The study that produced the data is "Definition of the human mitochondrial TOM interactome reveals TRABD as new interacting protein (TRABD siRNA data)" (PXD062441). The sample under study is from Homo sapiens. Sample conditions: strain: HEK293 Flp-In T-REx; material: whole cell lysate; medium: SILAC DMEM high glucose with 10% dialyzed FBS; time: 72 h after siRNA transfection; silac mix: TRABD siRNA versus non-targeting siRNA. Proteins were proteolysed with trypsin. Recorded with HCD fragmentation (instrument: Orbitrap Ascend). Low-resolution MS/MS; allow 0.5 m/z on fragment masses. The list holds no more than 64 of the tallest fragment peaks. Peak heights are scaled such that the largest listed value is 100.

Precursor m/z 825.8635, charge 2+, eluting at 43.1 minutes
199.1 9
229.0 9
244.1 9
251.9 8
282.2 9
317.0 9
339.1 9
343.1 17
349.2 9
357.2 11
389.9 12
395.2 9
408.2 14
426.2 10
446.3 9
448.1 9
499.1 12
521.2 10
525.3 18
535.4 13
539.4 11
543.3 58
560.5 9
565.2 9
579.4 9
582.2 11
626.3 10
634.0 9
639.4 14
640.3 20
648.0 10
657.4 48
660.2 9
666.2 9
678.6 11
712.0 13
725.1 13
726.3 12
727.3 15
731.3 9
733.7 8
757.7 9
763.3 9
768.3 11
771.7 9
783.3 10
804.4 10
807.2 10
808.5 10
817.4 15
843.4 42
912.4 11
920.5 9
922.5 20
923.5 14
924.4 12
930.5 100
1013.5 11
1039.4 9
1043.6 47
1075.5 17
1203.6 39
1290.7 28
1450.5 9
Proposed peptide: LSC[Carbamidomethyl]SC[Carbamidomethyl]ISWNPSSSR[Label:13C(6)15N(4)] [near certain, 99%]
Molecular formula: C60[13C]6H105N17[15N]4O24S2; Calculated monoisotopic mass: 1649.7165 Da; Mass error: -2.5 ppm; Matched intensity: 46%; Bonds covered: 9 of 13; Residues the ladder does not order: L1-S2, S11-R14
Marked peaks: y8 = 930.5, y5 = 543.3, y6 = 657.4, y9 = 1043.6, y7 = 843.4, y10 = 1203.6, y11 = 1290.7, y6-NH3 = 640.3, y5-H2O = 525.3, b3-H2O = 343.1, y6-H2O = 639.4, y4 = 446.3, b4 = 448.1, y12 = 1450.5